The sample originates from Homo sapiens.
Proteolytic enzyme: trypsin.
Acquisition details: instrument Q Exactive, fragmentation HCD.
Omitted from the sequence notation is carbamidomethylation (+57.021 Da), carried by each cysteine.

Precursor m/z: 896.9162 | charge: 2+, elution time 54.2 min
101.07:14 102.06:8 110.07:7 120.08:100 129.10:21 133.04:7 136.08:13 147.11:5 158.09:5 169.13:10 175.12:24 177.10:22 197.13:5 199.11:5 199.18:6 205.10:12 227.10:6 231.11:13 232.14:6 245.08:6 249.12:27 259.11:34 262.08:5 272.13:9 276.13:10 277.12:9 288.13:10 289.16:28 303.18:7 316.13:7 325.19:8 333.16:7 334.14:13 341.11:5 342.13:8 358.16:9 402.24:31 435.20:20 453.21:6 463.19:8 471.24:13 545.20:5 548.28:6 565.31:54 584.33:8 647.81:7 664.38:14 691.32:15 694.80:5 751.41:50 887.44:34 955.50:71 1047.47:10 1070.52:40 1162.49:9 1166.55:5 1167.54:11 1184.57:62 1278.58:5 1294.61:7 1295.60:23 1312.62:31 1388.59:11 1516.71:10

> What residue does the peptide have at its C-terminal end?
Arginine, symbol R.

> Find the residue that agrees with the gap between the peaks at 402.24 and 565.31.
The gap equals 163.07 and corresponds to tyrosine (Y), which has a residue mass of 163.06.

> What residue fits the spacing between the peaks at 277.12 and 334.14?
It works out to 57.02, which fits glycine (G) (residue mass 57.02).

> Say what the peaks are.
175.12 [y1+ +R]; 289.16 [y2+ +N]; 402.24 [y3+ +I]; 565.31 [y4+ +Y]; 664.38 [y5+ +V]; 751.41 [y6+ +S]; 955.50 [y8+ +GF]; 1070.52 [y9+ +N(deam)]; 1184.57 [y10+ +N]; 1312.62 [y11+ +Q]; 1516.71 [y13+ +GF]; 277.12 [b2+ +EF]; 334.14 [b3+ +G]; 158.09 [y1-NH3+]; 272.13 [y2-NH3+]; 548.28 [y4-NH3+]; 1166.55 [y10-H2O+]; 1167.54 [y10-NH3+]; 1294.61 [y11-H2O+]; 1295.60 [y11-NH3+]; 647.81 [y11-H2O++]; 259.11 [b2-H2O+]; 316.13 [b3-H2O+]; 463.19 [b4-H2O+]; 102.06 [a1+]; 249.12 [a2+]; 177.10 [int FG-CO]; 205.10 [int FG]; 276.13 [int FQ]; 333.16 [int GFQ]; 101.07 [immonium Q]; 120.08 [immonium F]; 136.08 [immonium Y]

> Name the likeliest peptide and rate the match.
* EFGFQNN(deam)GFSVYINR: confident

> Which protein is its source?
Nuclear protein localization protein 4 homolog (NPLOC4, Q8TAT6), residues 36 to 50.

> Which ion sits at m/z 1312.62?
That peak, m/z 1312.62, is y11+: the last 11 residues (QNNGFSVYINR), charge 1+.

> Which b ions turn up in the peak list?
b2 and b3.

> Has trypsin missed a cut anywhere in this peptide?
Missed sites: 0.